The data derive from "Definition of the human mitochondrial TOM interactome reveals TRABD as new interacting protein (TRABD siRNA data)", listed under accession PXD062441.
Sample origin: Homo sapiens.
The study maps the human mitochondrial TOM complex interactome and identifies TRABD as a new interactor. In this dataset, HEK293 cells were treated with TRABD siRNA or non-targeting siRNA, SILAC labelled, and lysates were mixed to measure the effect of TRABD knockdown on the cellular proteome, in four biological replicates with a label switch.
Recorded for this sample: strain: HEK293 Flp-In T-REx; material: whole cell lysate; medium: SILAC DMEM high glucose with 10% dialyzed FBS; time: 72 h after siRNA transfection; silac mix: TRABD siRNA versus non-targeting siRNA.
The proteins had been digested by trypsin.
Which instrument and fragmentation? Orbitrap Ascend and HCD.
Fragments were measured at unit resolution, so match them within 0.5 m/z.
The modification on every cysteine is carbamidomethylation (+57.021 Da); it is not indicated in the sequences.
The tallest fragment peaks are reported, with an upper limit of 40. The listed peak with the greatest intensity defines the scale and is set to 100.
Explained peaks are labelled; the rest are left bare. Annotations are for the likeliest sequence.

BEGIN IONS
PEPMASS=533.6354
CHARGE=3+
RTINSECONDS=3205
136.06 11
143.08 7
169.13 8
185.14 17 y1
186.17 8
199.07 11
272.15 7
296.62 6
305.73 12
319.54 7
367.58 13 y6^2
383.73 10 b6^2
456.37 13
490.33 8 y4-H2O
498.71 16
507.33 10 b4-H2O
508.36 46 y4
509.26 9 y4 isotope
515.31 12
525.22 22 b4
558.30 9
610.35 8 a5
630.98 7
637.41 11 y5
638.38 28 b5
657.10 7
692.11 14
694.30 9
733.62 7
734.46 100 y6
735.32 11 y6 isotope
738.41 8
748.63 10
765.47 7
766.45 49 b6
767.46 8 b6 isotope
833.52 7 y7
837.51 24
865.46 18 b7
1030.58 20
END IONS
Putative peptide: R(+10.01)PCTIQVPEPILR(+10.01) - 0.99
Modifications: a heavy SILAC label on R1 and a heavy SILAC label on R13 | Formula: C57[13C]12H119N13[15N]8O19S | Calculated mass: 1597.8877 Da | Backbone bonds with an ion: 7 of 12 | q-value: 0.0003 | Source protein: ATP-dependent RNA helicase DHX30 (DHX30, Q7L2E3) | Protein positions: 344-356 | Precursor neutral mass: 1597.884 Da